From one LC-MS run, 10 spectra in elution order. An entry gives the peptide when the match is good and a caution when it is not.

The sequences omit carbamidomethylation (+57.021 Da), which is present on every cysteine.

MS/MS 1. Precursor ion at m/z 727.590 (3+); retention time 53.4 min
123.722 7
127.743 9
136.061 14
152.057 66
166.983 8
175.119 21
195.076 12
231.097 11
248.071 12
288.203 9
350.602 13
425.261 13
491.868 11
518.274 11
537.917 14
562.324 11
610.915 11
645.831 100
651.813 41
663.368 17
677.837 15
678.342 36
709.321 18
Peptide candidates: {"EEQT(ph)DT(ph)S(ph)DGESVTHHIR": "45%", "EEQT(ph)DTS(ph)DGES(ph)VTHHIR": "20%", "EEQTDT(ph)S(ph)DGES(ph)VTHHIR": "10%", "EEQT(ph)DT(ph)SDGES(ph)VTHHIR": "10%"}
The site of the modification is ambiguous.
Precursor neutral mass: 2179.748 Da
Assigned peaks, taking the likeliest candidate:
123.722 7 ?
127.743 9 ?
136.061 14 ?
152.057 66 ?
166.983 8 ?
175.119 21 y(1)
195.076 12 ?
231.097 11 a(2)
248.071 12 ?
288.203 9 y(2)
350.602 13 ?
425.261 13 y(3)
491.868 11 ?
518.274 11 y(9)(2+)
537.917 14 ?
562.324 11 y(4)
610.915 11 ?
645.831 100 ?
651.813 41 ?
663.368 17 y(5)
677.837 15 ?
678.342 36 ?
709.321 18 ?

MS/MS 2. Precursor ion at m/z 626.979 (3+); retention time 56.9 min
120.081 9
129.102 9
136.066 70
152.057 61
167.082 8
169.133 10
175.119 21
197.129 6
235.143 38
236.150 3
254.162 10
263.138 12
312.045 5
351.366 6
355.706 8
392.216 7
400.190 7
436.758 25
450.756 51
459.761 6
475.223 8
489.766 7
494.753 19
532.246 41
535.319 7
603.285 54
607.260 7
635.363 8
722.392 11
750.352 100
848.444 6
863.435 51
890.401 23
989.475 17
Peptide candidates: {"RPKPSSS(ph)PVIFAGGQDR": "60%", "RPKPS(ph)SSPVIFAGGQDR": "20%", "RPKPSS(ph)SPVIFAGGQDR": "15%"}
The site of the modification is ambiguous.
Precursor neutral mass: 1877.915 Da
Assigned peaks, taking the likeliest candidate:
120.081 9 F immonium
129.102 9 ?
136.066 70 ?
152.057 61 ?
167.082 8 ?
169.133 10 int(PV-CO)
175.119 21 y(1)
197.129 6 int(PV)
235.143 38 ?
236.150 3 b(2)-H2O
254.162 10 b(2)
263.138 12 ?
312.045 5 ?
351.366 6 ?
355.706 8 ?
392.216 7 ?
400.190 7 y(3)-H2O
436.758 25 ?
450.756 51 ?
459.761 6 b(9)-H3PO4(2+)
475.223 8 y(4)
489.766 7 ?
494.753 19 ?
532.246 41 y(5)
535.319 7 ?
603.285 54 y(6)
607.260 7 ?
635.363 8 b(6)-H2O
722.392 11 b(7)-H3PO4
750.352 100 y(7)
848.444 6 ?
863.435 51 y(8)
890.401 23 ?
989.475 17 ?

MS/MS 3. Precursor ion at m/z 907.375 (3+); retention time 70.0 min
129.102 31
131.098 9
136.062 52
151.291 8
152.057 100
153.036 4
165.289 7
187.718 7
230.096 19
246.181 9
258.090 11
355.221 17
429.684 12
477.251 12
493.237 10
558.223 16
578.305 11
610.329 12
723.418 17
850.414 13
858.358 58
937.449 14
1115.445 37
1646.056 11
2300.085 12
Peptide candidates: {"RNEPIIIS(ph)DDDEQPCPGSDTSSAH": "60%"}
Precursor neutral mass: 2719.103 Da
Assigned peaks:
129.102 31 ?
131.098 9 ?
136.062 52 ?
151.291 8 ?
152.057 100 ?
153.036 4 ?
165.289 7 ?
187.718 7 ?
230.096 19 ?
246.181 9 ?
258.090 11 ?
355.221 17 ?
429.684 12 y(9)(2+)
477.251 12 ?
493.237 10 ?
558.223 16 y(11)(2+)
578.305 11 ?
610.329 12 b(5)
723.418 17 b(6)
850.414 13 ?
858.358 58 y(9)
937.449 14 ?
1115.445 37 y(11)
1646.056 11 ?
2300.085 12 ?

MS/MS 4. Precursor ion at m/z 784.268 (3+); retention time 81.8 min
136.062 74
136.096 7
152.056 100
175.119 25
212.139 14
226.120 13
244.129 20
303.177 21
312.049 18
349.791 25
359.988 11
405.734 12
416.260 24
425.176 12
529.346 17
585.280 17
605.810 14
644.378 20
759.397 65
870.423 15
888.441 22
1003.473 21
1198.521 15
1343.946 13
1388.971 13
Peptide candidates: {"KT(ph)SS(ph)DDES(ph)EEDEDDLLQR": "25%", "KT(ph)S(ph)SDDES(ph)EEDEDDLLQR": "25%", "KTS(ph)S(ph)DDES(ph)EEDEDDLLQR": "25%", "KT(ph)S(ph)S(ph)DDESEEDEDDLLQR": "20%"}
The site of the modification is ambiguous.
Precursor neutral mass: 2349.782 Da
Assigned peaks, taking the likeliest candidate:
136.062 74 ?
136.096 7 ?
152.056 100 ?
175.119 25 y(1)
212.139 14 b(2)-H3PO4
226.120 13 ?
244.129 20 ?
303.177 21 y(2)
312.049 18 ?
349.791 25 ?
359.988 11 ?
405.734 12 ?
416.260 24 y(3)
425.176 12 ?
529.346 17 y(4)
585.280 17 ?
605.810 14 ?
644.378 20 y(5)
759.397 65 y(6)
870.423 15 y(7)-H2O
888.441 22 y(7)
1003.473 21 y(8)
1198.521 15 ?
1343.946 13 ?
1388.971 13 ?

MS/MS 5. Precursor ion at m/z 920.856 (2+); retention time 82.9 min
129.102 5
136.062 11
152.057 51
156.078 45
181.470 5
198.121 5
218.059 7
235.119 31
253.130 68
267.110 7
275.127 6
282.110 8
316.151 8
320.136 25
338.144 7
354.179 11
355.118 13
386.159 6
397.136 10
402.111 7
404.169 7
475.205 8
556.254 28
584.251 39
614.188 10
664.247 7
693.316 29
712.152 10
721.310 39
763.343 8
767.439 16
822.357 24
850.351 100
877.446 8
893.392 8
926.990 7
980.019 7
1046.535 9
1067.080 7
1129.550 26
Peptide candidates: {"GCDS(ph)PDPDTSYVLTPH": "85%"}
Intensity explained: 30%
Precursor neutral mass: 1839.697 Da
Residues whose order the peaks leave open: G1-C2, D3-D6, P7-L13
Assigned peaks:
129.102 5 ?
136.062 11 ?
152.057 51 ?
156.078 45 y(1)
181.470 5 ?
198.121 5 ?
218.059 7 b(2)
235.119 31 y(2)-H2O
253.130 68 y(2)
267.110 7 ?
275.127 6 ?
282.110 8 ?
316.151 8 ?
320.136 25 ?
338.144 7 ?
354.179 11 y(3)
355.118 13 ?
386.159 6 ?
397.136 10 ?
402.111 7 b(4)-H3PO4
404.169 7 ?
475.205 8 ?
556.254 28 ?
584.251 39 ?
614.188 10 b(6)-H3PO4
664.247 7 ?
693.316 29 ?
712.152 10 b(6)
721.310 39 ?
763.343 8 y(14)-H3PO4(2+)
767.439 16 ?
822.357 24 ?
850.351 100 ?
877.446 8 ?
893.392 8 ?
926.990 7 ?
980.019 7 ?
1046.535 9 ?
1067.080 7 ?
1129.550 26 y(10)

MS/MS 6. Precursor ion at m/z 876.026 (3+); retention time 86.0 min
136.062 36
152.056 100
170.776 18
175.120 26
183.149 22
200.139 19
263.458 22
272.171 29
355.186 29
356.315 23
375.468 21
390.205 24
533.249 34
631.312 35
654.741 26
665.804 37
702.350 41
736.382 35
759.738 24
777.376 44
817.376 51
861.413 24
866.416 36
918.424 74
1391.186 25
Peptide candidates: {"ELVHY(ph)YEQTSDMMTDAVNENR as its M+1 isotope": "40%", "ELVHYY(ph)EQTSDMMTDAVNENR as its M+1 isotope": "35%", "ELVHYYEQTS(ph)DMMTDAVNENR as its M+1 isotope": "10%", "ELVHYYEQT(ph)SDMMTDAVNENR as its M+1 isotope": "5%"}
The site of the modification is ambiguous.
Precursor neutral mass: 2625.056 Da (M+1 peak)
Assigned peaks, taking the likeliest candidate:
136.062 36 ?
152.056 100 ?
170.776 18 ?
175.120 26 y(1)
183.149 22 ?
200.139 19 ?
263.458 22 ?
272.171 29 ?
355.186 29 ?
356.315 23 ?
375.468 21 ?
390.205 24 ?
533.249 34 ?
631.312 35 y(5)
654.741 26 ?
665.804 37 ?
702.350 41 y(6)
736.382 35 ?
759.738 24 ?
777.376 44 ?
817.376 51 y(7)
861.413 24 ?
866.416 36 ?
918.424 74 y(8)
1391.186 25 ?

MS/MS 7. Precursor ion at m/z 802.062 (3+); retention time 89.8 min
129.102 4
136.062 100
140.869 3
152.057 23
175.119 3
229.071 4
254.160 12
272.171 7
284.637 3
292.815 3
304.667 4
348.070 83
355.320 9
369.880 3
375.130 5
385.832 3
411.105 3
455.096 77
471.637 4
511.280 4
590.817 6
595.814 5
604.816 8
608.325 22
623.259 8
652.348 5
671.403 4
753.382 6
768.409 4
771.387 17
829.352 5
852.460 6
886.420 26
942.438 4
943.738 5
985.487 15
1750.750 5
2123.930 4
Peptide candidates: {"PRPTEATVS(ph)LSSLVDYPHQAR": "45%", "PRPTEATVSLS(ph)SLVDYPHQAR": "30%", "PRPTEATVSLSS(ph)LVDYPHQAR": "25%"}
The site of the modification is ambiguous.
Precursor neutral mass: 2403.164 Da
Assigned peaks, taking the likeliest candidate:
129.102 4 ?
136.062 100 ?
140.869 3 ?
152.057 23 ?
175.119 3 y(1)
229.071 4 ?
254.160 12 b(2)
272.171 7 ?
284.637 3 ?
292.815 3 ?
304.667 4 y(5)(2+)
348.070 83 ?
355.320 9 ?
369.880 3 ?
375.130 5 ?
385.832 3 ?
411.105 3 ?
455.096 77 ?
471.637 4 ?
511.280 4 y(4)
590.817 6 ?
595.814 5 ?
604.816 8 b(12)-H3PO4(2+)
608.325 22 y(5)
623.259 8 ?
652.348 5 b(6)
671.403 4 ?
753.382 6 b(7)
768.409 4 b(15)-H3PO4(2+)
771.387 17 y(6)
829.352 5 ?
852.460 6 b(8)
886.420 26 y(7)
942.438 4 ?
943.738 5 ?
985.487 15 y(8)
1750.750 5 ?
2123.930 4 ?

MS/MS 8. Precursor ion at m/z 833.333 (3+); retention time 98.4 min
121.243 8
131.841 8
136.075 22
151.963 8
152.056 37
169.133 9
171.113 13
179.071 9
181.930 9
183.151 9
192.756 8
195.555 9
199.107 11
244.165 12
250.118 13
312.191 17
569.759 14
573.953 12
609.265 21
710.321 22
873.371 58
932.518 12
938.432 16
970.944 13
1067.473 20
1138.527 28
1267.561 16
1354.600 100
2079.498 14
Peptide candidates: {"YS(ph)PTSPTYSPTS(ph)PVYTPT(ph)SPK": "60%", "Y(ph)S(ph)PTSPTYSPTSPVYTPTS(ph)PK": "10%", "Y(ph)SPTSPTYSPTS(ph)PVYTPT(ph)SPK": "5%"}
The site of the modification is ambiguous.
Precursor neutral mass: 2496.977 Da
Assigned peaks, taking the likeliest candidate:
121.243 8 ?
131.841 8 ?
136.075 22 Y immonium
151.963 8 ?
152.056 37 ?
169.133 9 ?
171.113 13 ?
179.071 9 ?
181.930 9 ?
183.151 9 ?
192.756 8 ?
195.555 9 ?
199.107 11 ?
244.165 12 y(2)
250.118 13 ?
312.191 17 ?
569.759 14 y(10)-H3PO4(2+)
573.953 12 ?
609.265 21 y(5)
710.321 22 y(6)
873.371 58 y(7)
932.518 12 ?
938.432 16 ?
970.944 13 ?
1067.473 20 ?
1138.527 28 y(10)-H3PO4
1267.561 16 ?
1354.600 100 ?
2079.498 14 ?

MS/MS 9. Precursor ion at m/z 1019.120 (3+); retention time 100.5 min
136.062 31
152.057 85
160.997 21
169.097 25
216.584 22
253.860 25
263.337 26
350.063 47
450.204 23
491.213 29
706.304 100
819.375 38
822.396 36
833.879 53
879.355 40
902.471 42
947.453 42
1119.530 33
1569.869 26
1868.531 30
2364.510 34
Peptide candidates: {"FVPAENDS(ph)ILMNPAQDGEVQLSQNDDK as its M+1 isotope": "60%"}
Precursor neutral mass: 3054.338 Da (M+1 peak)
Assigned peaks:
136.062 31 ?
152.057 85 ?
160.997 21 ?
169.097 25 ?
216.584 22 ?
253.860 25 ?
263.337 26 ?
350.063 47 ?
450.204 23 ?
491.213 29 y(4)
706.304 100 y(6)
819.375 38 y(7)
822.396 36 ?
833.879 53 ?
879.355 40 ?
902.471 42 ?
947.453 42 y(8)
1119.530 33 ?
1569.869 26 ?
1868.531 30 ?
2364.510 34 ?

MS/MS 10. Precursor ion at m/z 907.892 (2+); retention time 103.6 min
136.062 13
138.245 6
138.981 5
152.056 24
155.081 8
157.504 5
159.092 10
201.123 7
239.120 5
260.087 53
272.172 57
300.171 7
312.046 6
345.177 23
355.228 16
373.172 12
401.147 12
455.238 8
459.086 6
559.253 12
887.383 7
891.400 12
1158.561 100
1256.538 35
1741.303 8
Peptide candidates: {"SGDIWPGLSAYDNS(ph)PR": "90%"}
Intensity explained: 75%
Precursor neutral mass: 1813.769 Da
Residues whose order the peaks leave open: S1-D3, P6-S14, P15-R16
Assigned peaks:
136.062 13 ?
138.245 6 ?
138.981 5 ?
152.056 24 ?
155.081 8 int(PG)
157.504 5 ?
159.092 10 W immonium
201.123 7 int(LS)
239.120 5 ?
260.087 53 b(3)
272.172 57 y(2)
300.171 7 int(IW)
312.046 6 ?
345.177 23 a(4)
355.228 16 ?
373.172 12 b(4)
401.147 12 ?
455.238 8 y(4)-H3PO4
459.086 6 ?
559.253 12 b(5)
887.383 7 ?
891.400 12 y(8)-H3PO4
1158.561 100 y(11)-H3PO4
1256.538 35 y(11)
1741.303 8 ?

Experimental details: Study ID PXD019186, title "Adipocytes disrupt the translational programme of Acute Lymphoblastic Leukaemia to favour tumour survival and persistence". Material from Homo sapiens was analysed. Proteolysis was carried out with trypsin. Instrument | Q Exactive.